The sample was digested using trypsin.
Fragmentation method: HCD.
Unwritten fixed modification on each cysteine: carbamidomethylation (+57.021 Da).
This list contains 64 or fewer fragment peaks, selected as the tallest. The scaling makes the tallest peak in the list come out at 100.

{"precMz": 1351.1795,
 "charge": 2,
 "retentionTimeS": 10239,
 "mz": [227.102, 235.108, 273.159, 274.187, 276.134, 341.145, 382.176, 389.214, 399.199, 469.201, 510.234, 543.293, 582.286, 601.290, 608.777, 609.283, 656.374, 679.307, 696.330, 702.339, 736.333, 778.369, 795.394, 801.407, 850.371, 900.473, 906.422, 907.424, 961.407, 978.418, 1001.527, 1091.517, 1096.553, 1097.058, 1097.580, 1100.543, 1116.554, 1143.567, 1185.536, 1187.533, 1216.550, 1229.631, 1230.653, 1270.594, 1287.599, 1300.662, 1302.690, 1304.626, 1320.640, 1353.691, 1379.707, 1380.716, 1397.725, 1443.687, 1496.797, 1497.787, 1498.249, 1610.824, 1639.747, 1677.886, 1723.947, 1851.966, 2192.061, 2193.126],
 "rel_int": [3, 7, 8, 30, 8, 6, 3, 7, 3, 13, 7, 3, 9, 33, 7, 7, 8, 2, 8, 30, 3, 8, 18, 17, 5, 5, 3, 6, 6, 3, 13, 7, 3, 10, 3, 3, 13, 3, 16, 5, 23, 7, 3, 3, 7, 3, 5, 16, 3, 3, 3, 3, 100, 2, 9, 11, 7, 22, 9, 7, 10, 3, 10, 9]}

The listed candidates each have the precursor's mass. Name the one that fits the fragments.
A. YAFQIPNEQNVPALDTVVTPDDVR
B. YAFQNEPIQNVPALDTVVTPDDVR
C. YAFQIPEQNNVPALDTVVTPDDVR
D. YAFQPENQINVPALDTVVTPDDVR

Choice D, YAFQPENQINVPALDTVVTPDDVR.

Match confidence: high, 99%
Peak identities:
y2	274.19
y3	389.21
y5	601.29
y6	702.34
y7	801.41
y8	900.47
y9	1001.53
y10	1116.55
y11	1229.63
y12	1300.66
y13	1397.73
y14	1496.80
y15	1610.82
y16	1723.95
y17	1851.97
y20^2	1096.55
b2	235.11
b3	382.18
b4	510.23
b6	736.33
b7	850.37
b8	978.42
b9	1091.52
b11	1304.63
y13-H2O	1379.71
y13-NH3	1380.72
b8-NH3	961.41
b10-H2O	1187.53
b11-NH3	1287.60
int. PE	227.10
int. FQ	276.13
int. PEN	341.15
int. QPEN	469.20
int. PENQI	582.29
int. PENQIN	696.33